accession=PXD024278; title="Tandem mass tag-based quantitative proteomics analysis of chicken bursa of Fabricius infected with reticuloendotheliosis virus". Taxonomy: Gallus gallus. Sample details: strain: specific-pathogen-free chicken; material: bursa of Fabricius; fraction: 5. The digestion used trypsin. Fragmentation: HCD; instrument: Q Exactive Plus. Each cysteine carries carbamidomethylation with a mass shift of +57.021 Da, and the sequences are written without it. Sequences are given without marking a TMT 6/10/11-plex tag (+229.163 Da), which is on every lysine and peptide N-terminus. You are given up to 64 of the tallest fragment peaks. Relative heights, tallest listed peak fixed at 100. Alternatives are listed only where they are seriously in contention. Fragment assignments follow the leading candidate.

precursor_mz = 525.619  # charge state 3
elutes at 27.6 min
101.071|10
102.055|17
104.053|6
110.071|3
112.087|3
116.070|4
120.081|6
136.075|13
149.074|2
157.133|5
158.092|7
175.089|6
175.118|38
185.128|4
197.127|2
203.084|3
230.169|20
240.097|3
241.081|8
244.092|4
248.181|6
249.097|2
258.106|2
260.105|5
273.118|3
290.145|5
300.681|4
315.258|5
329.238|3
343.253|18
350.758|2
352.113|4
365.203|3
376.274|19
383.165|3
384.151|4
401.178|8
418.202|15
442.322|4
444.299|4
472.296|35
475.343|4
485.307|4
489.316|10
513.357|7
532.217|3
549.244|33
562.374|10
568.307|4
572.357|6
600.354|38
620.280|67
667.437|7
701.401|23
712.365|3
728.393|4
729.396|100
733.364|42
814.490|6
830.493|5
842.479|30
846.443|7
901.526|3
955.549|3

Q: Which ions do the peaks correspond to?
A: 101.071 -> Q immonium, 102.055 -> E immonium, 104.053 -> M immonium, 112.087 -> R-NH3 immonium, 157.133 -> int. LA-CO, 158.092 -> y1-NH3, 175.089 -> int. AM-CO, 175.118 -> y1, 185.128 -> int. LA, 203.084 -> int. AM, 230.169 -> intact tag, 240.097 -> int. EQ-H2O, 244.092 -> int. QD, 258.106 -> int. EQ, 260.105 -> int. MQ, 273.118 -> y2-NH3, 290.145 -> y2, 315.258 -> a1, 343.253 -> b1, 401.178 -> y3-NH3, 418.202 -> y3, 444.299 -> a2, 472.296 -> b2, 532.217 -> y4-NH3, 549.244 -> y4, 572.357 -> a3, 600.354 -> b3, 620.280 -> y5, 701.401 -> a4, 712.365 -> b4-NH3, 729.396 -> b4, 733.364 -> y6, 814.490 -> a5, 842.479 -> b5, 846.443 -> y7

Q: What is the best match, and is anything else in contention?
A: LEQELLAMQDR
Match confidence: 0.99
Apparently also in the isolation window: VIAPGYAISVK/3 at m/z 526.00, with 376.274 -> y1, 442.322 -> b2, 475.343 -> y2, 513.357 -> b3, 562.374 -> y3, 830.493 -> b6, 901.526 -> b7